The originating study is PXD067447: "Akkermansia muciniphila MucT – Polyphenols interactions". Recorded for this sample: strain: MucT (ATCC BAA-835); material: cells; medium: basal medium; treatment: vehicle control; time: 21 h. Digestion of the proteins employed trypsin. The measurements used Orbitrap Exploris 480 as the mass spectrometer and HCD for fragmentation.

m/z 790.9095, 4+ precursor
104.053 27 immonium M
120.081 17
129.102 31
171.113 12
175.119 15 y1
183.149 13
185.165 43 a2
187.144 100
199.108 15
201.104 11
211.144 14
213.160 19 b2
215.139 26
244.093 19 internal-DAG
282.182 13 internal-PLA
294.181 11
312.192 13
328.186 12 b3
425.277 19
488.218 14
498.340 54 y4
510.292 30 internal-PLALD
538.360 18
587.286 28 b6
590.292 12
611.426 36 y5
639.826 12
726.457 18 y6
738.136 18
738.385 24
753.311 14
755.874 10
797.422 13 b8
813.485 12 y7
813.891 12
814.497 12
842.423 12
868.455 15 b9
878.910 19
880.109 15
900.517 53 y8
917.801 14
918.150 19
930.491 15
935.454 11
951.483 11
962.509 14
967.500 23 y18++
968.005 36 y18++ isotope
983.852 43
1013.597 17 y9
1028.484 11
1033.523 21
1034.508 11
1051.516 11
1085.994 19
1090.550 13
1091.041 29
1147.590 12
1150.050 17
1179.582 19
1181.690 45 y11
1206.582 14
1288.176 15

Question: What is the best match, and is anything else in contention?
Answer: LVDAGMPLALDMGSDVEHQPAISSDLPIIR (confidence 0.99)

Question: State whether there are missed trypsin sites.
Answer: Missed sites: 0.

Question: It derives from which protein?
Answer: Enolase C-terminal domain-containing protein (Amuc_1816, B2UN23), residues 190 to 219.